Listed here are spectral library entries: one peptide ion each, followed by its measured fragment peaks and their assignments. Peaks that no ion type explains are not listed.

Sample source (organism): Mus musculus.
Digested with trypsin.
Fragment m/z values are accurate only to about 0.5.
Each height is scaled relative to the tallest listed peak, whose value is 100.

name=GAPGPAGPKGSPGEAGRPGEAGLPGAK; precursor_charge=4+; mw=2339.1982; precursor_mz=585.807
|ProductMz|relative abundance|Annotation|
|-----|-----|-----|
|101.10|18|a2|
|129.13|59|b2 or y1-18|
|147.04|19|y1|
|201.11|14|y2-17|
|226.11|22|b3|
|372.19|42|y4|
|373.14|14|y4+i|
|488.78|34|y16^3|
|576.94|31|b20^3|
|591.11|29|y13^2|
|613.46|16|y7|
|630.94|35|y21^3|
|684.10|45|y15^2|
|687.00|57|y23^3|
|705.95|100|y24^3|
|732.58|33|y16^2|
|738.48|87|y25^3|
|804.68|20|y18^2|
|864.62|27|b20^2|
|877.48|18|b11|
|1033.52|28|b24^2|
END
How sure: 99%

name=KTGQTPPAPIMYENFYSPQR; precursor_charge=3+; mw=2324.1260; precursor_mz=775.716
|ProductMz|relative abundance|Annotation|
|-----|-----|-----|
|120.15|65|imm F|
|136.11|81|imm Y|
|175.11|47|y1|
|212.12|48|b2-18|
|244.15|43|y4^2|
|400.28|60|y3|
|439.96|45|b9^2|
|487.28|64|y4|
|498.36|31|b5-18|
|650.34|84|y5|
|651.38|43|y5+i|
|698.88|31|b13-18^2|
|781.45|100|b8|
|782.39|59|b8+i|
|797.45|47|y6|
|911.46|69|y7|
|912.47|35|y7+i|
|991.59|57|b10|
|992.56|31|b10+i|
|1040.63|66|y8|
|1041.56|39|y8+i|
|1203.65|36|y9|
END
How sure: 99%

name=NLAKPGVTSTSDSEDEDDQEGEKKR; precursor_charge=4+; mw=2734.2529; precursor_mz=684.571
|ProductMz|relative abundance|Annotation|
|-----|-----|-----|
|175.11|36|y1|
|200.16|100|a2|
|228.17|32|b2|
|299.17|15|b3|
|303.20|21|y2|
|431.28|19|y3|
|437.91|14|y7^2|
|495.41|19|y8^2|
|552.99|16|y9^2|
|617.42|51|y5|
|618.39|17|y5+i|
|663.38|13|b7-17|
|674.93|43|y11^2|
|739.54|17|y12^2|
|746.42|23|y6|
|783.05|67|y13^2|
|868.52|30|b9|
|874.58|33|y7|
|884.04|49|y15^2|
|934.60|26|y16^2|
|951.58|14|b10-18|
|978.18|26|y17^2|
|989.60|20|y8|
|1028.63|20|y18^2 or a11|
END
How sure: 99%

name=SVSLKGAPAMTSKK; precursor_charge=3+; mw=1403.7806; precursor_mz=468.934
|ProductMz|relative abundance|Annotation|
|-----|-----|-----|
|104.11|9|imm M|
|129.11|100|y1-18|
|147.15|18|y1|
|159.06|70|a2|
|187.15|11|b2|
|275.20|8|y2|
|369.23|8|b4-18|
|509.96|14|y10^2|
|594.35|14|y5|
|609.98|12|y12^2|
|643.34|12|b7|
|665.43|10|y6|
|762.49|23|y7|
|763.45|8|y7+i|
|890.54|18|y9|
|891.49|13|y9+i|
END
How sure: 99%